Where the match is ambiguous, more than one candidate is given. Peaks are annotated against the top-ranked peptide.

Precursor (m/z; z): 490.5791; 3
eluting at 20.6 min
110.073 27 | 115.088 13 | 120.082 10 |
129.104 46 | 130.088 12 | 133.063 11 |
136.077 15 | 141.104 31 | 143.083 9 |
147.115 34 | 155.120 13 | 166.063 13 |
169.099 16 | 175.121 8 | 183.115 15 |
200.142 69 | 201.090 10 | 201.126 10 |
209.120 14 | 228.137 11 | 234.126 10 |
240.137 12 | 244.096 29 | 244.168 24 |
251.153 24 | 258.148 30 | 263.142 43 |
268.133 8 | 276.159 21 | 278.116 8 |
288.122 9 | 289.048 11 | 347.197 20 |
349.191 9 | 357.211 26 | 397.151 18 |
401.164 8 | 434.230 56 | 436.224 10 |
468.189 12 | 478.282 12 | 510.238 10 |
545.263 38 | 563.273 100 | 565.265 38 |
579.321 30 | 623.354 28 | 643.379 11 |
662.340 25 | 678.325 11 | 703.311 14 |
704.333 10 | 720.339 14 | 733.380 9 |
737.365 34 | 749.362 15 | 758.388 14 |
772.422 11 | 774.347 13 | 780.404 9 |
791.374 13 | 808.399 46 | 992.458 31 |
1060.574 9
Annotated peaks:
- y1, 147.115
- y2, 276.159
- y3, 347.197
- y4, 434.230
- y5, 563.273
- y6, 662.340
- y7, 733.380
- y10, 992.458
- y11 2+, 565.265
- b2, 228.137
- b4, 478.282
- b7, 737.365
- b8, 808.399
- y1-H2O, 129.104
- y1-NH3, 130.088
- y2-H2O, 258.148
- y5-H2O, 545.263
- b7-NH3, 720.339
- b8-NH3, 791.374
- a2, 200.142
- a8, 780.404
- int. AE, 201.090
- int. IH, 251.153
- int. ESA, 288.122
- int. HGSD, 397.151
- Imm-H, 110.073
Proposed sequence: NIIHGSDAVESAEK
Probability correct: 99%
Modifications: none
Formula: C61H100N18O24
Calculated monoisotopic mass: 1468.7158 Da
Explained intensity: 57%
Cleavages seen: 10 of 13
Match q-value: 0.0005
Protein: Nucleoside diphosphate kinase (awd, P08879)
Residues the ladder does not order: N1-I2, G5-D7

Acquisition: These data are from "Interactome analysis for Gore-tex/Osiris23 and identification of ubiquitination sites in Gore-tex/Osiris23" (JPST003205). Taxonomy: Drosophila melanogaster. Recorded for this sample: strain: Schneider 2 (S2) cells; material: cultured cells; medium: Sf-900II serum-free medium. Proteolysis: trypsin.